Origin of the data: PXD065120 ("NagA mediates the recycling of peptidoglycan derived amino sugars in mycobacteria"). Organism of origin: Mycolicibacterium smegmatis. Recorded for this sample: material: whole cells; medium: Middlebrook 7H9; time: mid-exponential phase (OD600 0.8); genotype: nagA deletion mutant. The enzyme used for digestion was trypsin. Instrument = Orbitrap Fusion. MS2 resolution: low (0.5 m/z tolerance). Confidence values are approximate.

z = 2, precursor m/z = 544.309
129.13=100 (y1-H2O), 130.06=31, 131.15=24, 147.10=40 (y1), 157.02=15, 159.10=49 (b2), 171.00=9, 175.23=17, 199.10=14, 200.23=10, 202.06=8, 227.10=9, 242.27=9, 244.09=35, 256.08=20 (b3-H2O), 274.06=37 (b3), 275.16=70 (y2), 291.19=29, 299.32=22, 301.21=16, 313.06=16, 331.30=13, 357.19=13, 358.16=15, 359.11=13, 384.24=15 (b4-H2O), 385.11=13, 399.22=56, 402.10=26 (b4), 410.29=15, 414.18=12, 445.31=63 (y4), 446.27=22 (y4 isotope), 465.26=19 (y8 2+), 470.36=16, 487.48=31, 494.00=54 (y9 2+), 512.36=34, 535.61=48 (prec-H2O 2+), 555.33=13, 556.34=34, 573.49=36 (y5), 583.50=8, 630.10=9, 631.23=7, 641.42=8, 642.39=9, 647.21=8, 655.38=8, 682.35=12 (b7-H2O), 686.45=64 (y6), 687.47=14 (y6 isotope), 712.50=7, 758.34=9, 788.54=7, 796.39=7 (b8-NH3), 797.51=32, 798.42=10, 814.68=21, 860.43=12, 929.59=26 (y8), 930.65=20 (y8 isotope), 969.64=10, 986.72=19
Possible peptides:
  TGDQLQGIKK | firm, 99%
Modifications: none
Calculated monoisotopic mass: 1086.6033 Da
Backbone bonds with an ion: 8 of 9
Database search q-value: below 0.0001
From protein: LAO/AO transport system ATPase (MSMEI_3079, I7FLE2)
Residues: 178-187
Observed mass: 1086.603 Da